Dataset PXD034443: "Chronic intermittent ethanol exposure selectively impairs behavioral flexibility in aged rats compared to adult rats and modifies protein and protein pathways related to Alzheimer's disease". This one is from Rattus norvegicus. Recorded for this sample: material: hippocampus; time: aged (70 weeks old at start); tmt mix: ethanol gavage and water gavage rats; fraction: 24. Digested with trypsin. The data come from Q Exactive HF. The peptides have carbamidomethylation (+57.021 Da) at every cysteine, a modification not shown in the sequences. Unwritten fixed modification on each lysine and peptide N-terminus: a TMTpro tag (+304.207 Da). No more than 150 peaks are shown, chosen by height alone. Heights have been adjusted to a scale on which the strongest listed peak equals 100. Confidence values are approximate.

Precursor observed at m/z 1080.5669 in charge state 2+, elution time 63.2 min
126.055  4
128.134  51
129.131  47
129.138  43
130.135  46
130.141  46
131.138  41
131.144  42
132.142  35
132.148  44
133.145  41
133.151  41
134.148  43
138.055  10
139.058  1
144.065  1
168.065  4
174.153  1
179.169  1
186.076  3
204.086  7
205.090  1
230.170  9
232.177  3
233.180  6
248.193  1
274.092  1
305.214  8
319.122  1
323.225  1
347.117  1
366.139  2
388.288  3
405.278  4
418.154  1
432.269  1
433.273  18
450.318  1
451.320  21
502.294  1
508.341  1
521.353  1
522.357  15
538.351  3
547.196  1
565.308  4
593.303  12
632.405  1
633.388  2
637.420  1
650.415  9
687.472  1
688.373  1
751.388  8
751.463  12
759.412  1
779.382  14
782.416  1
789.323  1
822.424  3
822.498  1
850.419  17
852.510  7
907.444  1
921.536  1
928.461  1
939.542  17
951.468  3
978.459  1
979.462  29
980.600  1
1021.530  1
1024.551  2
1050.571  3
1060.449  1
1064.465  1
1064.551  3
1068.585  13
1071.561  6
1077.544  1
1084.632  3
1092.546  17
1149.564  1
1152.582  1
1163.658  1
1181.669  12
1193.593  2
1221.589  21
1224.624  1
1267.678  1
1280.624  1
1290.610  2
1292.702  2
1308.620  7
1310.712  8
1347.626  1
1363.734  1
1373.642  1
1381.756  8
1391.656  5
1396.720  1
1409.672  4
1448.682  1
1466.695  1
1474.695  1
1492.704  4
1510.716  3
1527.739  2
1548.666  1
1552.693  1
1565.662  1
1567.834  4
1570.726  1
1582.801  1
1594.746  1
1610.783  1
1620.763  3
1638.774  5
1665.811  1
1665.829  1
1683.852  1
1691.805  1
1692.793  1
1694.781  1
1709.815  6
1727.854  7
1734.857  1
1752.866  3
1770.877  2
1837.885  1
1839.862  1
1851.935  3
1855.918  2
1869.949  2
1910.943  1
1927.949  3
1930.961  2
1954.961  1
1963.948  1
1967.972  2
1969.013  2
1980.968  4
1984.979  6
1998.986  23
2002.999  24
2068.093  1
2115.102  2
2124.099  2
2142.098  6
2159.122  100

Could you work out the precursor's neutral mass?
Mass (neutral) 2159.119 Da, computed as (m/z − 1.00728) × 2.

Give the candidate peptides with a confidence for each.
QCWAELESTTQAK
P(correct): 99%

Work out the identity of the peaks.
reporter at 128.134, reporter at 129.131, reporter at 129.138, reporter at 130.135, reporter at 130.141, reporter at 131.138, reporter at 131.144, reporter at 132.142, reporter at 132.148, reporter at 133.145, reporter at 133.151, reporter at 134.148, tag ion at 305.214, int. CW-CO at 319.122, int. CW at 347.117, a1 at 405.278, int. CWA at 418.154, b1 at 433.273, y1 at 451.320, y2 at 522.357, int. CWAE at 547.196, a2 at 565.308, b2 at 593.303, y3-H2O at 632.405, y3-NH3 at 633.388, y3 at 650.415, a3 at 751.388, y4 at 751.463, b3 at 779.382, a4 at 822.424, b4 at 850.419, y5 at 852.510, y6-H2O at 921.536, y6 at 939.542, a5 at 951.468, b5 at 979.462, y7-H2O at 1050.571, a6 at 1064.551, y7 at 1068.585, precursor-H2O++ at 1071.561, b6 at 1092.546, y8-H2O at 1163.658, y8 at 1181.669, a7 at 1193.593, b7 at 1221.589, a8 at 1280.624, b8-H2O at 1290.610, y9-H2O at 1292.702, b8 at 1308.620, y9 at 1310.712, y10-H2O at 1363.734, y10 at 1381.756, b9-H2O at 1391.656, b9 at 1409.672, b10-H2O at 1492.704, b10 at 1510.716, y11 at 1567.834, a11 at 1610.783, b11-H2O at 1620.763, b11 at 1638.774, b12-H2O at 1691.805, b12 at 1709.815, y12 at 1727.854

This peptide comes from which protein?
Spectrin, beta, non-erythrocytic 4 (Sptbn4, A0A0G2K677), residues 1434 to 1446 (not unique: other genes encoding it, 1).

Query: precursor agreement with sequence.
Computed m/z 1080.5662, giving +0.7 ppm error.